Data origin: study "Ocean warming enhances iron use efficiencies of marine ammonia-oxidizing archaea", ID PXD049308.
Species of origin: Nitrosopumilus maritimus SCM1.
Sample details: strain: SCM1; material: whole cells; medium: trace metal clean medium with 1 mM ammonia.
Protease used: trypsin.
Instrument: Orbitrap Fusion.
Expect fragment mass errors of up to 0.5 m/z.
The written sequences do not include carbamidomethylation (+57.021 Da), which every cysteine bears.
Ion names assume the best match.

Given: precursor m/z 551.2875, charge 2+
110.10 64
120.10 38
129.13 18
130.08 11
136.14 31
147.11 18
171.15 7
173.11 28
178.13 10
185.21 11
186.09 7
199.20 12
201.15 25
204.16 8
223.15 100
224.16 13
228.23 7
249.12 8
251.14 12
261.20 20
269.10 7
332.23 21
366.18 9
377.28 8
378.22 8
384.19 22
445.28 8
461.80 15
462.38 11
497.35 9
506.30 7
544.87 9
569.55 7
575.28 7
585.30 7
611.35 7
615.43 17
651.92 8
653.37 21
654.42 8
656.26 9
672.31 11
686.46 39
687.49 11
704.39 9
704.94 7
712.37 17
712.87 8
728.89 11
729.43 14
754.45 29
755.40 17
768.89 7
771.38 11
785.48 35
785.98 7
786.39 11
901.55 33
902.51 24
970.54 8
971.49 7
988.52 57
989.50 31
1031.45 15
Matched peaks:
mz,ion
147.11,y1 +K
377.28,y3 +MV
506.30,y4 +E
653.37,y5 +F
754.45,y6 +T
901.55,y7 +F
988.52,y8 +S
201.15,b2 +IS
129.13,y1-H2O
228.23,y2-H2O
970.54,y8-H2O
173.11,a2
120.10,imm F
654.42,y5 iso1
755.40,y6 iso1
902.51,y7 iso1
989.50,y8 iso1
Assignment: ISFTFEMVK, probability 0.99
Modifications: none | Molecular formula: C52H80N10O14S | Theoretical neutral mass: 1100.5576 Da | Error: +2.6 ppm | Bonds covered: 7 of 8 | Species: Nitrosopumilus maritimus